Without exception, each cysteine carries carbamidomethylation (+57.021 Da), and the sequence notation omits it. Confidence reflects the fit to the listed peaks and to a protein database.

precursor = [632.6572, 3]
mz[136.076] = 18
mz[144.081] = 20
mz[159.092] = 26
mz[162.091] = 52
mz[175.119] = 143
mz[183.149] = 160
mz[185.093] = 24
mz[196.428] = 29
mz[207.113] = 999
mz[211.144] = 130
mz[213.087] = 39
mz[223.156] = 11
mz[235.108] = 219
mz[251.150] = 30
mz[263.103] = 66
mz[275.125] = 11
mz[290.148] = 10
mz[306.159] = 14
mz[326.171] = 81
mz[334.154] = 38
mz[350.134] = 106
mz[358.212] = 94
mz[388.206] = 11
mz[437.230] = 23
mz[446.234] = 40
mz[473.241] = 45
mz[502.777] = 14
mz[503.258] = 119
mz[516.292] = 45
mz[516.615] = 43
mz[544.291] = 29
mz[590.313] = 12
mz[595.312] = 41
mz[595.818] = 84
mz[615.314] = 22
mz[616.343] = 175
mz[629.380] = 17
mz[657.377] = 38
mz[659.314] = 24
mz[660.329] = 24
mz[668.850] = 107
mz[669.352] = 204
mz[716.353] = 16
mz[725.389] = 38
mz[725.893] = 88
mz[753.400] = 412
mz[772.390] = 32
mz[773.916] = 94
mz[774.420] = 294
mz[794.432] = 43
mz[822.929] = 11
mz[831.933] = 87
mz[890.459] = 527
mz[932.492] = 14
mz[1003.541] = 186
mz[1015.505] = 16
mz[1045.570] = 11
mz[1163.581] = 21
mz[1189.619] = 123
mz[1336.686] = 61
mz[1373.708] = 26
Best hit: SFDPLFWLHHINVDR
Estimated confidence: 99%
Modifications: none | Intensity explained: 78% | Bond coverage: 12 of 14 | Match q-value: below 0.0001 | From protein: tyrosinase (SMACR_01459, A0A8S8ZTB1) | Protein's organism: Sordaria macrospora | Measured neutral mass: 1894.950 Da | Peptide ends: one end was not made by the enzyme | Residues the ladder does not order: S1-F2, N12-V13
Fragment annotation: 207.113 [a2], 890.459 [y7], 753.400 [y6], 235.108 [b2], 1003.541 [y8], 616.343 [y5], 183.149 [int PL-CO], 175.119 [y1], 211.144 [int PL], 1189.619 [y9], 503.258 [y4], 668.850 [y10 2+], 350.134 [b3], 358.212 [int PLF], 773.916 [y12 2+], 326.171 [int DPL], 263.103 [int FD], 1336.686 [y10], 473.241 [int FDPL], 794.432 [int PLFWLH], 595.312 [y9 2+], 213.087 [int DP], 334.154 [int FW], 657.377 [int PLFWL], 725.389 [y11 2+], 251.150 [int LH], 544.291 [int PLFW], 159.092 [imm(W)], 185.093 [int DP-CO], 660.329 [y10-NH3 2+], 437.230 [int WLH], 306.159 [int FW-CO], 275.125 [int HH], 223.156 [int LH-CO], 388.206 [int LHH], 290.148 [y2]

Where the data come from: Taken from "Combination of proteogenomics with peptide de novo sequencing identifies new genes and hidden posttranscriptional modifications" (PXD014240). Species of origin: Sordaria macrospora. Conditions of this sample: strain: R19027 (wild type); genotype: wild type; genome: PRJNA391581; material: mycelium; time: 7 days; medium: BMM liquid medium; method: trypsin digestion, pH 8. Proteins were subjected to digestion with trypsin.